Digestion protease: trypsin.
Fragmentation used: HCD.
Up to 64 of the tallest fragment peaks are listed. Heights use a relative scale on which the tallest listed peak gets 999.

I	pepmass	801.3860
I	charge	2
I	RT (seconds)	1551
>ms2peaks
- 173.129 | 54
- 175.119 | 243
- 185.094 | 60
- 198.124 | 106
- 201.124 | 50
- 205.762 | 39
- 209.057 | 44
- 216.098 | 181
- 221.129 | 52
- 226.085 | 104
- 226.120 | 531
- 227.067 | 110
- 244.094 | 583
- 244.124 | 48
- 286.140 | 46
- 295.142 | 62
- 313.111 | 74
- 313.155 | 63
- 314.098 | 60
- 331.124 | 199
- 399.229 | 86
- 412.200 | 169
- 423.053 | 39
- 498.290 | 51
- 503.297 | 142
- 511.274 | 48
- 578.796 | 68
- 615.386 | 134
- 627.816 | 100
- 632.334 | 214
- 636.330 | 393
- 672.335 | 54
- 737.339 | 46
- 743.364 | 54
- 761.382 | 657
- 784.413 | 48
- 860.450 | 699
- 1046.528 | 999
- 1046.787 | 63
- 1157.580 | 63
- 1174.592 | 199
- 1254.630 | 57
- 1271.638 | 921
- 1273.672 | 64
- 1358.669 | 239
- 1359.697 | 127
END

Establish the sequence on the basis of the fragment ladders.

For precursor m/z 801.3860 and charge 2+: neutral mass 1600.757 Da.

For the y series, read from the C-terminus and start from water plus a proton (19.018):
y1 175.119: +156.101 = R
y ion 503.297: +328.178 = a gap (residues unknown)
y ion 632.334: +129.037 = E
y ion 761.382: +129.048 = E
y ion 860.450: +99.068 = V
y ion 1046.528: +186.078 = W
y ion 1174.592: +128.064 = Q
y ion 1271.638: +97.046 = P
y ion 1358.669: +87.031 = S
The whole peptide (MH+) lies 243.10 above the last y ion, matching possibly D + Q, or E + N, or G + W

For the b series, read from the N-terminus and start from a proton (1.007):
b2 244.094: +243.087 = possibly D + Q, or E + N, or G + W
b3 331.124: +87.030 = S

Reading, N- to C-terminus: <gap 243.087>SPQWVEE<gap 328.178>R (unresolved stretches are given as masses).

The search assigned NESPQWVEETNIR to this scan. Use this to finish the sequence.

243.087 = NE (calculated 243.086)
328.178 = TNI (calculated 328.175)
The peptide's calculated mass is 1600.748 Da.

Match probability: 99%
Ion assignments:
1046.528 → y8
1271.638 → y10
860.450 → y7
761.382 → y6
244.094 → b2
226.120 → internal PQ
636.330 → y10 2+
175.119 → y1
1358.669 → y11
632.334 → y5
331.124 → b3
1174.592 → y9
216.098 → a2
412.200 → internal PQW
503.297 → y4
227.067 → b2-NH3
198.124 → internal PQ-CO
226.085 → b2-H2O
627.816 → y10-NH3 2+
313.111 → b3-H2O
578.796 → y9-H2O 2+
1157.580 → y9-NH3
314.098 → b3-NH3
185.094 → internal SP
1254.630 → y10-NH3
743.364 → y6-H2O